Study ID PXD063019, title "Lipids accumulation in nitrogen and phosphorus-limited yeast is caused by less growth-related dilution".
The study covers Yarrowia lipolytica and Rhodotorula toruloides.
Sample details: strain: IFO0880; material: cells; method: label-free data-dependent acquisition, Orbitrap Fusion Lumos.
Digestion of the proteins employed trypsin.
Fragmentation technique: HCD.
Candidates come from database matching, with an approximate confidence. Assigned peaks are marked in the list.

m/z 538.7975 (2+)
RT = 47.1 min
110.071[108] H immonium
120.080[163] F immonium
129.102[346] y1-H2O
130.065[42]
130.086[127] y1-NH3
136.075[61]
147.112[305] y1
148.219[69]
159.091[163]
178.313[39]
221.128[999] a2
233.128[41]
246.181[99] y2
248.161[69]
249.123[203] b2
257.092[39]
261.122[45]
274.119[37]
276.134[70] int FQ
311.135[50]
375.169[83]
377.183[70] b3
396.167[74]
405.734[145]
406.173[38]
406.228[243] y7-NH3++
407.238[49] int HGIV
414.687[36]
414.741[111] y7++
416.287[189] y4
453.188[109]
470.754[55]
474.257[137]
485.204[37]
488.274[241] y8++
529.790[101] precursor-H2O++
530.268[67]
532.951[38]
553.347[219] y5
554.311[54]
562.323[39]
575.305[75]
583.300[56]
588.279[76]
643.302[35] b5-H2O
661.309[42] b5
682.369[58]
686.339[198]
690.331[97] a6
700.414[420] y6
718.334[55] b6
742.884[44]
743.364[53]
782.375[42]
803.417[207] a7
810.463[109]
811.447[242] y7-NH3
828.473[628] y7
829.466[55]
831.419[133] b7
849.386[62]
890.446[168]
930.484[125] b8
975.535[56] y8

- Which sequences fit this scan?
  1. TFQFHGIVK, 99%

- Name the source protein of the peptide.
  assimilatory sulfite reductase (NADPH) (FGENESH: predicted gene_1.333, A0A0K3C730, Rhodotorula toruloides), residues 1113 to 1121; the same sequence is also encoded elsewhere (other genes: 3).

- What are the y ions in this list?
  y1, y2, y4, y5, y6, y7 and y8.